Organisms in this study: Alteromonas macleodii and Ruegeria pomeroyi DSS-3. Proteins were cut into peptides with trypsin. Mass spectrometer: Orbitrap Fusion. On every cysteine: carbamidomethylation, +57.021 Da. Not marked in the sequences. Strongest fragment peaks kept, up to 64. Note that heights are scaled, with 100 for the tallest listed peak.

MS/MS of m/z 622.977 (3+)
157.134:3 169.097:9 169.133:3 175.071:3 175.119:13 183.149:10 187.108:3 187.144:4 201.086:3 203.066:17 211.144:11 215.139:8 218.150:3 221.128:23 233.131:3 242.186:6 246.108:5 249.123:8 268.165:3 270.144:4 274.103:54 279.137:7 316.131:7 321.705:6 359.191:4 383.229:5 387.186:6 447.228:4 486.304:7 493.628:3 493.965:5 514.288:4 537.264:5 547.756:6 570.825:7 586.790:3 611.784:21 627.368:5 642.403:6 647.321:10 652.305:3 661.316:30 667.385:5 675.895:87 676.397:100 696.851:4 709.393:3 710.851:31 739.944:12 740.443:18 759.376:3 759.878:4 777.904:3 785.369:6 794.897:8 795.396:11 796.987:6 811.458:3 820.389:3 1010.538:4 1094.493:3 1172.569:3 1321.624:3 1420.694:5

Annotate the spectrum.
710.851 [b13++] | 661.316 [b12++] | 221.128 [a2] | 611.784 [b11++] | 795.396 [b15++ isotope] | 215.139 [y2-CH4SO] | 794.897 [b15++] | 249.123 [b2] | 279.137 [y2] | 316.131 [int(PAM[+15.9949])] | 785.369 [b7] | 547.756 [b10++] | 1420.694 [b13] | 383.229 [y4-CH4SO] | 537.264 [int(PPDQV)] | 447.228 [y4] | 759.878 [b14++ isotope] | 759.376 [b14++] | 1094.493 [b10] | 1321.624 [b12] | 652.305 [b12-H2O++] | 268.165 [int(VPA)]

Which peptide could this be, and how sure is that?
TFADGHRPPDQVVPAM[+15.9949]L
Assignment confidence: 99%
Further peaks fit a co-eluting peptide: SDALKPLIGAAADRPLTR/3 at m/z 622.36, with 175.119 [y1] | 203.066 [b2] | 274.103 [b3] | 387.186 [b4] | 486.304 [y4] | 642.403 [y5]